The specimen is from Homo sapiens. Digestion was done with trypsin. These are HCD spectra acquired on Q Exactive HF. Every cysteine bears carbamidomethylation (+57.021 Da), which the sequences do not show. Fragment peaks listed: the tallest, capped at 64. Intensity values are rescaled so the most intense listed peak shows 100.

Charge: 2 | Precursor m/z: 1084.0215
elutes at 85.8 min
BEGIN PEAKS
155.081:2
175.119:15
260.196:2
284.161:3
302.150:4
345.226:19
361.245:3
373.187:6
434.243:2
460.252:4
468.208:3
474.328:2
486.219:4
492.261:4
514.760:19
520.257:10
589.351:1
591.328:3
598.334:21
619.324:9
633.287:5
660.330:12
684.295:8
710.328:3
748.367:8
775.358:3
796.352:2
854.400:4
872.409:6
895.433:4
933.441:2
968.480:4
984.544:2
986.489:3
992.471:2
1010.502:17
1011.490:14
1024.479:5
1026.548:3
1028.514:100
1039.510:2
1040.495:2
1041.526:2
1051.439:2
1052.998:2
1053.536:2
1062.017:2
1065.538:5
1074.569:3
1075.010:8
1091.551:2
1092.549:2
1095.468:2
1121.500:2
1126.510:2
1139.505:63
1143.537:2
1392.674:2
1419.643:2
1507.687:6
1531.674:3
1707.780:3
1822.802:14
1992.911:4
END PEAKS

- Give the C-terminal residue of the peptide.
  Arginine, i.e. R.

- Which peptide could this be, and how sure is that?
  PGFAFVEFEDPRDAEDAVR
Assignment confidence: 90%

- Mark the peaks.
  155.081: b(2); 175.119: y(1); 302.150: b(3); 345.226: y(3); 373.187: b(4); 460.252: y(4); 492.261: a(5); 514.760: y(9)^2; 520.257: b(5); 591.328: a(6); 619.324: b(6); 660.330: y(6); 684.295: internal-PRDAED; 710.328: y(12)^2; 748.367: b(7); 775.358: y(7); 895.433: b(8); 933.441: y(16)^2; 1010.502: y(9)-18; 1011.490: y(9)-17; 1024.479: b(9); 1028.514: y(9); 1075.010: p-18^2; 1121.500: b(10)-18; 1126.510: y(10)-17; 1139.505: b(10); 1143.537: y(10); 1419.643: y(12); 1507.687: b(13); 1531.674: y(13)-17; 1707.780: b(15); 1822.802: b(16); 1992.911: b(18)

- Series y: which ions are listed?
  y1, y3, y4, y6, y7, y9, y10, y12 and y16.

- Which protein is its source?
  Serine/arginine-rich splicing factor 7 (SRSF7, Q16629), residues 47 to 65.

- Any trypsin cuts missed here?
  1 missed: after R12.